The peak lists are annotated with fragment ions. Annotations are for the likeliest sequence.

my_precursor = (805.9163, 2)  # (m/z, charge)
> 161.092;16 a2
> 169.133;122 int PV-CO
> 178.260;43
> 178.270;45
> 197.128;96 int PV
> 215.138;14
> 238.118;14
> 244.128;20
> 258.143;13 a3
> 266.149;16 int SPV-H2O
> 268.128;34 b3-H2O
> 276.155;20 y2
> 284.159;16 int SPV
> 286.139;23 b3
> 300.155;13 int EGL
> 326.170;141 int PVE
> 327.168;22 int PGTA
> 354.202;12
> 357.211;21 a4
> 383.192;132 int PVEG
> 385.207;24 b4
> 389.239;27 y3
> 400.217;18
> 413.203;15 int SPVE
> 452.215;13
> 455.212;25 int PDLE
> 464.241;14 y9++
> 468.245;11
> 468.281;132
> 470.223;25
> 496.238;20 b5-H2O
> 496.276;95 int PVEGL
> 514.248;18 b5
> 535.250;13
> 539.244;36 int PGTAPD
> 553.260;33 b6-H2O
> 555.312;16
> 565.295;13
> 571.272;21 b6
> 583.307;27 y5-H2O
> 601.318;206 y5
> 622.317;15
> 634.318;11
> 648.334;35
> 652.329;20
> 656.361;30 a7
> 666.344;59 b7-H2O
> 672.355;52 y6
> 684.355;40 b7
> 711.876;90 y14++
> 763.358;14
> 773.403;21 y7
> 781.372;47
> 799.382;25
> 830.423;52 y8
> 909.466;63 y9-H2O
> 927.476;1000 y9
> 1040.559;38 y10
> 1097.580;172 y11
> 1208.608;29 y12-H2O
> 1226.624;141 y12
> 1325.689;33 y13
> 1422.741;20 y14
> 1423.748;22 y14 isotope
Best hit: TSPVEGLPGTAPDLEK [firm]
Modifications: none
Calculated mass: 1609.8199 Da
Matched intensity: 85%
Neutral mass: 1609.818 Da
Order taken from the database: T1-S2, P12-D13, E15-K16

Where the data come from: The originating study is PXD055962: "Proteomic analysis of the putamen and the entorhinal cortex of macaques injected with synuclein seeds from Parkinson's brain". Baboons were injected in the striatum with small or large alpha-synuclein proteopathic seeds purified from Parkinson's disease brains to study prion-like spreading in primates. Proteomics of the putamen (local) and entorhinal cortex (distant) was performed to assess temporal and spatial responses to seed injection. The sample was digested using trypsin. These are HCD spectra acquired on Orbitrap Fusion Lumos.